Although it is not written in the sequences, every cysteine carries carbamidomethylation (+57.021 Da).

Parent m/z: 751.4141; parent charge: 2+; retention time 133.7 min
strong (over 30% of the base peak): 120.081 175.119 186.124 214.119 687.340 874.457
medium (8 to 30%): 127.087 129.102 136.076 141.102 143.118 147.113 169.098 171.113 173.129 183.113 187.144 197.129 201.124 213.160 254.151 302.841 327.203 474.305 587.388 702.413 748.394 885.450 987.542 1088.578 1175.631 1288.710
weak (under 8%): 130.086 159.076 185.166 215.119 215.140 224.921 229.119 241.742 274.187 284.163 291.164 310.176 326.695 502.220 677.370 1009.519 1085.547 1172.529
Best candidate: NVLSTLGDDITVVR (prob. 0.99)
PTMs: none
Calculated mass: 1500.8148 Da
Mass error: -0.7 ppm
Matched intensity: 60%
Bonds covered: 9 of 13
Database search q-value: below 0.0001
Taxon: Proteus mirabilis
Residues the ladder does not order: N1-V2, S4-T5, G7-D8, T11-V12
Peaks accounted for: 143.118 (int(LG-CO)) | 171.113 (int(LG)) | 173.129 (int(LS-CO)) | 175.119 (y1) | 183.113 (int(LS-H2O)) | 185.166 (int(VL-CO)) | 186.124 (a2) | 187.144 (int(TL-CO)) | 197.129 (int(TL-H2O)) | 201.124 (int(LS)) | 213.160 (int(VL)) | 214.119 (b2) | 215.140 (int(TL)) | 229.119 (int(DI)) | 274.187 (y2) | 310.176 (b3-NH3) | 327.203 (b3) | 474.305 (y4) | 587.388 (y5) | 702.413 (y6) | 874.457 (y8) | 987.542 (y9) | 1175.631 (y11) | 1288.710 (y12)

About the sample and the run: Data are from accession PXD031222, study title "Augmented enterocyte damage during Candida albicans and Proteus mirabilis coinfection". The study covers Candida albicans and Proteus mirabilis HI4320. Conditions of this sample: strain: HI4320; medium: KBM cell culture medium; treatment: none (unconditioned medium); time: 5 h. Enzymatic digestion was performed using trypsin. The instrument in this experiment was Q Exactive HF.